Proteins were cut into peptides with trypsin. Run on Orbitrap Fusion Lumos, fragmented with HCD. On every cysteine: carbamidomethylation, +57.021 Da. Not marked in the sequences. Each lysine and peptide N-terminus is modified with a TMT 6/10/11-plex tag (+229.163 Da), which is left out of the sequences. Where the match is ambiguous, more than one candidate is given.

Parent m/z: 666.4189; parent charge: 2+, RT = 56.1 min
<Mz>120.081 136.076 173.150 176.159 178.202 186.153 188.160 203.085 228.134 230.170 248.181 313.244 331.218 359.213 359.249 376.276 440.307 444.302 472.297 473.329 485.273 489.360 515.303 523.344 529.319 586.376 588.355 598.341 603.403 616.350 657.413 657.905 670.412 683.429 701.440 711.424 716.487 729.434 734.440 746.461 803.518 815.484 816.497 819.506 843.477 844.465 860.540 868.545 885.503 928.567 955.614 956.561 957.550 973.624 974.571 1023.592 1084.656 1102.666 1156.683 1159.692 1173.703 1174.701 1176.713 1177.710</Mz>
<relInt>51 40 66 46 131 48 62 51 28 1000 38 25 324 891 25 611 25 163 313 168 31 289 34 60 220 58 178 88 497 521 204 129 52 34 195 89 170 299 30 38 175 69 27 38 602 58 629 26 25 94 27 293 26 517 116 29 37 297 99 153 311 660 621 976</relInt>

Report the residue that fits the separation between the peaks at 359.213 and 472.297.
For a gap of 113.084, the match is leucine or isoleucine (L/I), with residue mass 113.084.

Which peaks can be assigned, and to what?
376.276 y1; 489.360 y2; 603.403 y3; 716.487 y4; 803.518 y5; 860.540 y6; 973.624 y7; 359.213 b1; 472.297 b2; 529.319 b3; 616.350 b4; 729.434 b5; 843.477 b6; 956.561 b7; 359.249 y1-NH3; 586.376 y3-NH3; 955.614 y7-H2O; 598.341 b4-H2O; 711.424 b5-H2O; 331.218 a1; 444.302 a2; 588.355 a4; 701.440 a5; 815.484 a6; 928.567 a7; 657.413 prec-H2O 2+; 657.905 prec-NH3 2+; 228.134 IN internal; 230.170 intact tag

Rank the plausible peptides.
1) EIGSINLK | 99%

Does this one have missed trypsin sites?
There are none.

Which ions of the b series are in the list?
b1, b2, b3, b4, b5, b6 and b7.

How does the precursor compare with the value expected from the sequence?
Against the calculated m/z of 666.4186, the error is +0.5 ppm.